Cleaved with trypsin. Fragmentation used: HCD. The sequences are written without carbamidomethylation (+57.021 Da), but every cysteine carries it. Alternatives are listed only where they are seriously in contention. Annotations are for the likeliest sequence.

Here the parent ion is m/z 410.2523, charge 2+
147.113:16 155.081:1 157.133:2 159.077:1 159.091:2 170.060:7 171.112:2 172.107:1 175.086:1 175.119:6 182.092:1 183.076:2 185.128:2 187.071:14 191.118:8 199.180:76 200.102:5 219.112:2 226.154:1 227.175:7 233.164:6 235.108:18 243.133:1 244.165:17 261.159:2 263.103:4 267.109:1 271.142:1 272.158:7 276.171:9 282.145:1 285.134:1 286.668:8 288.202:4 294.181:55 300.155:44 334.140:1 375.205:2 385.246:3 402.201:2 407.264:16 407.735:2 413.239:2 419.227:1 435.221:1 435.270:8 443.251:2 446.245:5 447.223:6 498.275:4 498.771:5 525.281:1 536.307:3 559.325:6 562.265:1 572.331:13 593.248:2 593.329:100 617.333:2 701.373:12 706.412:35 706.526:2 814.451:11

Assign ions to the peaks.
147.113 y1+
294.181 y2+
407.264 y3+
536.307 y4+
593.329 y5+
706.412 y6+
227.175 b2+
413.239 b4+
276.171 y2-H2O+
199.180 a2+
385.246 a4+
159.077 internal GE-CO
171.112 internal IG
187.071 internal GE
233.164 internal IF-CO
243.133 internal EI
261.159 internal IF
282.145 internal IGE-H2O
300.155 internal IGE
447.223 internal GEIF

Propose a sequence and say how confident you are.
LIGEIFK
ID confidence: 99%
Probable co-eluting peptide: FAQALEHFLR, 3+, precursor 411.22. Ions: y1+ 175.119, b2+ 219.112, y2+ 288.202, y3+ 435.270, y4+ 572.331, y5+ 701.373, y6+ 814.451